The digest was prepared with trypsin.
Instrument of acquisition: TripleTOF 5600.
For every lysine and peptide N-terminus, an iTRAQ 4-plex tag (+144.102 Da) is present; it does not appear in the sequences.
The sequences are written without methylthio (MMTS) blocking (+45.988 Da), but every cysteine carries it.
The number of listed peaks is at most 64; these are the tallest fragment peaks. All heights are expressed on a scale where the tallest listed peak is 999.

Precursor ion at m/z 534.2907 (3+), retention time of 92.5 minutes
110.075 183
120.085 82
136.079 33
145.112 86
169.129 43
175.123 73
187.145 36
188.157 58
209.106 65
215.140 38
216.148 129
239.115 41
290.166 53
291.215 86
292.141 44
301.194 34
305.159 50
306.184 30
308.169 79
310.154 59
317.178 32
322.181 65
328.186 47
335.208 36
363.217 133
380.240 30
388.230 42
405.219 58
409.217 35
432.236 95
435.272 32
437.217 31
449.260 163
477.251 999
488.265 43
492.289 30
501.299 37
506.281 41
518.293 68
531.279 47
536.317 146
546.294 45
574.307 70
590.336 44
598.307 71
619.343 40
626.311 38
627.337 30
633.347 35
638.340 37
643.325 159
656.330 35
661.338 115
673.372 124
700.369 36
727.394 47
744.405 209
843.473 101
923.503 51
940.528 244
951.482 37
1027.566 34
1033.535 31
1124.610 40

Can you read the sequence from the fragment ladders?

Precursor neutral mass is 1599.850 Da (m/z 534.2907, charge state 3+).

y series read C-terminus first; origin at water plus a proton (19.018):
y2 322.181: +303.163 = a gap consistent with F + R
y3 435.272: +113.091 = L/I
y4 536.317: +101.045 = T
y5 673.372: +137.055 = H
y6 744.405: +71.033 = A
y7 843.473: +99.068 = V
y8 940.528: +97.055 = P
y9 1027.566: +87.038 = S
y10 1124.610: +97.044 = P
Step from the final y ion to the whole peptide (MH+): 476.25 = an open gap

b series (read from the N-terminus; start 1.007, a proton):
b1 216.148: +215.141 = A with the terminal +144.10
b2 363.217: +147.069 = F
b3 477.251: +114.034 = N
b4 574.307: +97.056 = P
b5 661.338: +87.031 = S

That gives AFNPSPVAHTL[303.163 Da]; these steps do not settle the rest. Any L could be I.

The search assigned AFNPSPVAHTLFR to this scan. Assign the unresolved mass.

- FR: calculated 303.170, observed 303.163
Total: 1599.864 Da calculated, 1599.850 Da from the precursor.

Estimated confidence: 0.99
Peak identities:
215.140 → internal TL
216.148 → b1
305.159 → y2-NH3
308.169 → internal VAH
322.181 → y2
328.186 → y5-H2O(2+)
363.217 → b2
405.219 → internal PVAH
409.217 → internal VAHT
435.272 → y3
449.260 → a3
477.251 → b3
536.317 → y4
574.307 → b4
633.347 → a5
643.325 → b5-H2O
661.338 → b5
673.372 → y5
727.394 → y6-NH3
744.405 → y6
843.473 → y7
923.503 → y8-NH3
940.528 → y8
1027.566 → y9
1124.610 → y10